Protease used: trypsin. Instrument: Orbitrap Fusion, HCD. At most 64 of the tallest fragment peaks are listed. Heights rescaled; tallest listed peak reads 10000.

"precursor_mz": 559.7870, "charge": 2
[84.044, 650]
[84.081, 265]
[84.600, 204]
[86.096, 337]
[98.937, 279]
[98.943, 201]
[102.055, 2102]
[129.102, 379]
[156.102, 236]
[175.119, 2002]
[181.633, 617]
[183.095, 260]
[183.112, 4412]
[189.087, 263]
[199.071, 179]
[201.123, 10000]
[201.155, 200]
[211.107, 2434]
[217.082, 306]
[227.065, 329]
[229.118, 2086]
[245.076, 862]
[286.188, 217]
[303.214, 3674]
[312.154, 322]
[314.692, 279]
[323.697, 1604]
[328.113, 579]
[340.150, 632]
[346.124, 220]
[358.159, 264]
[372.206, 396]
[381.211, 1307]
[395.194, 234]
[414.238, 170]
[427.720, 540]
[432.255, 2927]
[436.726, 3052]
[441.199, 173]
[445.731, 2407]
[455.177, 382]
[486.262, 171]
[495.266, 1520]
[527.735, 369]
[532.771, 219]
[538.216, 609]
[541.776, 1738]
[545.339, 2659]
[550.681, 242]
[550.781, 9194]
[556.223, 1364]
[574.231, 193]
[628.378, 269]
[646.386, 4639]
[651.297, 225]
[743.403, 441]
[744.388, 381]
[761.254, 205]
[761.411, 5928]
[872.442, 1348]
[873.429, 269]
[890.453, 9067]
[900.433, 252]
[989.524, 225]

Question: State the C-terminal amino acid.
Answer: R = arginine.

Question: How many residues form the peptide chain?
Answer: 9 amino acid residues.

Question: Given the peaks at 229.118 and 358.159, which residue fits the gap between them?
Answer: For a gap of 129.041, the match is glutamate (E), with residue mass 129.043.

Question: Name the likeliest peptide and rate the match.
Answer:
1) EVEDTIEKR, probability 0.99

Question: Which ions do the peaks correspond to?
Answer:
* 84.044 = immonium E-H2O
* 84.081 = immonium K-NH3
* 86.096 = immonium L/I
* 102.055 = a1
* 175.119 = y1
* 189.087 = internal DT-CO
* 199.071 = internal DT-H2O
* 201.123 = a2
* 211.107 = b2-H2O
* 217.082 = internal DT
* 227.065 = internal ED-H2O
* 229.118 = b2
* 245.076 = internal ED
* 286.188 = y2-NH3
* 303.214 = y2
* 314.692 = y5-H2O(2+)
* 323.697 = y5(2+)
* 328.113 = internal EDT-H2O
* 340.150 = b3-H2O
* 346.124 = internal EDT
* 358.159 = b3
* 372.206 = y6-H2O(2+)
* 381.211 = y6(2+)
* 432.255 = y3
* 436.726 = y7-H2O(2+)
* 445.731 = y7(2+)
* 455.177 = b4-H2O
* 486.262 = y8-H2O(2+)
* 495.266 = y8(2+)
* 545.339 = y4
* 550.781 = p-H2O(2+)
* 556.223 = b5-H2O
* 574.231 = b5
* 628.378 = y5-H2O
* 646.386 = y5
* 743.403 = y6-H2O
* 744.388 = y6-NH3
* 761.411 = y6
* 872.442 = y7-H2O
* 873.429 = y7-NH3
* 890.453 = y7
* 989.524 = y8

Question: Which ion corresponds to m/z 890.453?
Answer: m/z 890.453 is labelled y7, which refers to the last 7 residues (EDTIEKR), charge 1+.